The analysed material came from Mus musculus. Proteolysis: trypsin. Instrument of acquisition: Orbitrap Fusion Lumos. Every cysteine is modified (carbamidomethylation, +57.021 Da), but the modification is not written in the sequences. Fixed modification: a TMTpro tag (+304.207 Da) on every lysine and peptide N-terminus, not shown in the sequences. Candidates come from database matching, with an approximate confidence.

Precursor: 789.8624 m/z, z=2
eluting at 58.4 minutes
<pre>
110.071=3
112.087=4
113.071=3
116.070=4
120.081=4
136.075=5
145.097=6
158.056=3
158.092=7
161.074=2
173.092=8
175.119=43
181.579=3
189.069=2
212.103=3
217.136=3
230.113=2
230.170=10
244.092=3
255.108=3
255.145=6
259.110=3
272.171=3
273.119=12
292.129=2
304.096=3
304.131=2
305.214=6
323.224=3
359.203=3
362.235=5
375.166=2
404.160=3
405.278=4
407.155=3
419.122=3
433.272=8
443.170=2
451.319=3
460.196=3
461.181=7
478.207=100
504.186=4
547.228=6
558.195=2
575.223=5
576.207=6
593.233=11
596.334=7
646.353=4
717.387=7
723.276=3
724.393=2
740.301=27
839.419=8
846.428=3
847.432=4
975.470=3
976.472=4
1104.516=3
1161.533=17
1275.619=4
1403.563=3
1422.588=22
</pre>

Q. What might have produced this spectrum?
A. {"GAYQDFN(+0.98)GMDR": "99%"}

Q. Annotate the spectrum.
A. R-NH3 immonium (112.087) | F immonium (120.081) | Y immonium (136.075) | y1-NH3 (158.092) | int GM-CO (161.074) | y1 (175.119) | int GM (189.069) | int QD (244.092) | y2-NH3 (273.119) | int YQ (292.129) | int N(+0.98)GM (304.096) | cleaved tag (305.214) | b1 (362.235) | y3-NH3 (404.160) | a2 (405.278) | int YQD (407.155) | int N(+0.98)GMD (419.122) | b2 (433.272) | y4-H2O (460.196) | y4-NH3 (461.181) | y4 (478.207) | y5-H2O (575.223) | y5-NH3 (576.207) | y5 (593.233) | b3 (596.334) | y6-NH3 (723.276) | b4 (724.393) | y6 (740.301) | b5 (839.419)

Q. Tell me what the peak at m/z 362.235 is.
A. At m/z 362.235 the ion is b1, which denotes the first residue (G), charge 1+.

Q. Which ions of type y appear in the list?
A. y1, y4, y5 and y6.